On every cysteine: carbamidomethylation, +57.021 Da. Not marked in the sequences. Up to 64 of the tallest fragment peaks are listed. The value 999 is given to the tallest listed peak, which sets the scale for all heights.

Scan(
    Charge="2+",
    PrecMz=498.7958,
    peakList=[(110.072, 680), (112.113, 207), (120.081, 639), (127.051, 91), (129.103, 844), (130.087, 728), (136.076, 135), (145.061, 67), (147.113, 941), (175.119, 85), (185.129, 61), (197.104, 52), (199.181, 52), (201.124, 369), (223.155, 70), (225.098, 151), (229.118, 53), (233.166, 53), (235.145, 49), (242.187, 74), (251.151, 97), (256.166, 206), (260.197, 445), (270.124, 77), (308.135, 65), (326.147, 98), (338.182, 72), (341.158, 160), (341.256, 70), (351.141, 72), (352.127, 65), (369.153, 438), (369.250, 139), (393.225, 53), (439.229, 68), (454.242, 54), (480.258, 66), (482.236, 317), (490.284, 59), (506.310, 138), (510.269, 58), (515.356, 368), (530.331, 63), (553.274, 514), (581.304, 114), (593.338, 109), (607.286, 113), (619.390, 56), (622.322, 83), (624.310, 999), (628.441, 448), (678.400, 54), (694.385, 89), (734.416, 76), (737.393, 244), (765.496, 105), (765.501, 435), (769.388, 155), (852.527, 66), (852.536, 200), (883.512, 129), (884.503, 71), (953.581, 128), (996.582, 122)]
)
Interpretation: (carb)-TSHLAALLK, probability 0.90
Theoretical neutral mass: 995.5764 Da
Precursor error: +0.7 ppm
Bond coverage: 8 of 8
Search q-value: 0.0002
Observed mass: 995.577 Da
Ions assigned: {"110.07": "Imm-H", "129.10": "y1-H2O", "130.09": "y1-NH3", "145.06": "b1", "147.11": "y1", "185.13": "internal LA", "197.10": "internal SH-CO", "223.16": "internal HL-CO", "225.10": "internal SH", "242.19": "y2-H2O", "251.15": "internal HL", "256.17": "internal LAA", "260.20": "y2", "338.18": "internal SHL", "341.16": "a3", "351.14": "b3-H2O", "369.15": "b3", "369.25": "internal LAAL", "393.23": "internal HLAA", "454.24": "a4", "482.24": "b4", "490.28": "precursor-NH3^2", "515.36": "y5", "553.27": "b5", "624.31": "b6", "628.44": "y6", "737.39": "b7", "765.50": "y7", "852.53": "y8", "996.58": "precursor"}

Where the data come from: Sample from Homo sapiens. Lysates competed with 20 µM compound or DMSO, enriched on UNC0965 streptavidin beads, eluted, reduced, alkylated, precipitated, trypsin digested, SPE desalted; nano-UPLC EASY-spray C18, 60 min gradient, Q Exactive DDA top15 HCD, label-free quantification. Conditions of this sample: strain: MCF7; material: whole cell lysate; extract: affinity pull-down on immobilised UNC0965 (biotinylated UNC0638). Proteolytic enzyme: trypsin. Spectra were acquired on Q Exactive. Processing: isotope clusters collapsed and converted to charge 1; other peaks left as measured.